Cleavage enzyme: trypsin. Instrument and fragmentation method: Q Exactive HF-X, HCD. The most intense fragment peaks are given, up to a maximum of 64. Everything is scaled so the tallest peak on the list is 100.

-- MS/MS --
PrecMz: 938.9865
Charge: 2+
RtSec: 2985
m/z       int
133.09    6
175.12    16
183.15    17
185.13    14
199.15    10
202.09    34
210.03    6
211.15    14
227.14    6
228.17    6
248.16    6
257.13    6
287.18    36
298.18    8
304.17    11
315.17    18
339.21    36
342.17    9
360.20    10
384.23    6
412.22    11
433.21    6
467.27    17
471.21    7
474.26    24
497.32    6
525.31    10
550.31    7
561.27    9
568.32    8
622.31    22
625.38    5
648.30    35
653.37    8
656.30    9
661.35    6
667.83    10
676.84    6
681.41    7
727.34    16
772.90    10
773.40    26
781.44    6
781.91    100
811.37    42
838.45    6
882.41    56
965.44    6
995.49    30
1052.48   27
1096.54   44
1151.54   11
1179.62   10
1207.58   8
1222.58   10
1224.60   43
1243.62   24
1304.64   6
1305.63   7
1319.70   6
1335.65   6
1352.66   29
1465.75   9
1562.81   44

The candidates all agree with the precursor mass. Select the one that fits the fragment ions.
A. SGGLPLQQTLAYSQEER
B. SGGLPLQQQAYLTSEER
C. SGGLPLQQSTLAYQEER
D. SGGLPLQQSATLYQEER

SGGLPLQQTLAYSQEER, candidate A.

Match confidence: 0.99
Peak identities: 175.12 = y1 | 304.17 = y2 | 433.21 = y3 | 561.27 = y4 | 648.30 = y5 | 811.37 = y6 | 882.41 = y7 | 995.49 = y8 | 1096.54 = y9 | 1224.60 = y10 | 1352.66 = y11 | 676.84 = y11^2 | 1465.75 = y12 | 1562.81 = y13 | 781.91 = y13^2 | 838.45 = y14^2 | 202.09 = b3 | 315.17 = b4 | 412.22 = b5 | 525.31 = b6 | 653.37 = b7 | 781.44 = b8 | 1207.58 = y10-NH3 | 667.83 = y11-H2O^2 | 772.90 = y13-H2O^2 | 773.40 = y13-NH3^2 | 287.18 = a4 | 384.23 = a5 | 497.32 = a6 | 625.38 = a7 | 183.15 = internal LP-CO | 185.13 = internal LA | 211.15 = internal LP | 257.13 = internal QQ | 339.21 = internal PLQ | 467.27 = internal PLQQ | 568.32 = internal PLQQT | 681.41 = internal PLQQTL